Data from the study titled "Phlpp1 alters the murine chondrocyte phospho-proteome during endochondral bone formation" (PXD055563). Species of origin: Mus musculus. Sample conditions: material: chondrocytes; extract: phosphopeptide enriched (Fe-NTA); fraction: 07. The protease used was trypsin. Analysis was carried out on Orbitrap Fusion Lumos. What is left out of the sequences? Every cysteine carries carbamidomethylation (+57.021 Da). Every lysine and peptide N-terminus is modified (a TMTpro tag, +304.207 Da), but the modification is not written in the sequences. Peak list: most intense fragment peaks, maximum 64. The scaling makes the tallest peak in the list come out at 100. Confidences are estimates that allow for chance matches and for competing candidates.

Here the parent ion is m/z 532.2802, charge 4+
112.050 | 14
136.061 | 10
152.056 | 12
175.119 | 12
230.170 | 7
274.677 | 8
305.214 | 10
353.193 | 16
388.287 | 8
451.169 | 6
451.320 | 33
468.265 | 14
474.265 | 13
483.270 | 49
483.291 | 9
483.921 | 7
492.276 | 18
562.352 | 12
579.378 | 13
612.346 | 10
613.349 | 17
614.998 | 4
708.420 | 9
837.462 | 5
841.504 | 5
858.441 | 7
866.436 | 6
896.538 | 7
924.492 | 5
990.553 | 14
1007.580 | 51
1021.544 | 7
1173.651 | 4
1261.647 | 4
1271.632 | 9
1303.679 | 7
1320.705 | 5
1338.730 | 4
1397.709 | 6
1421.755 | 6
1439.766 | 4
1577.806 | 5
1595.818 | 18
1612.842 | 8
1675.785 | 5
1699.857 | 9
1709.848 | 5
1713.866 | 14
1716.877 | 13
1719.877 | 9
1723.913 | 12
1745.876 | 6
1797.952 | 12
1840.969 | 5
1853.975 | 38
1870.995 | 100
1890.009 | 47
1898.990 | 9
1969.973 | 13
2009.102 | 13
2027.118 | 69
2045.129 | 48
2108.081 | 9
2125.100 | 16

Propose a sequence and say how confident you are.
1. SRPHRS[Phospho]PSEEQK (confidence 90%)
2. S[Phospho]RPHRSPSEEQK (confidence 5%)

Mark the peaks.
y1 (451.320) | y2 (579.378) | y3 (708.420) | y4 (837.462) | y5 (924.492) | y6 (1021.544) | b2++ (274.677) | b11 (1675.785) | y2-NH3 (562.352) | b6-H3PO4 (1007.580) | b8-H2O (1271.632) | b9-H3PO4 (1320.705) | b11-H3PO4 (1577.806) | tag ion (305.214)

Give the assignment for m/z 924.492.
The ion observed at m/z 924.492 is y5. It represents the last 5 residues (SEEQK), charge 1+.

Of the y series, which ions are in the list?
y1, y2, y3, y4, y5 and y6.

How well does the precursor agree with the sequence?
Calculated m/z: 532.2804; error: -0.5 ppm.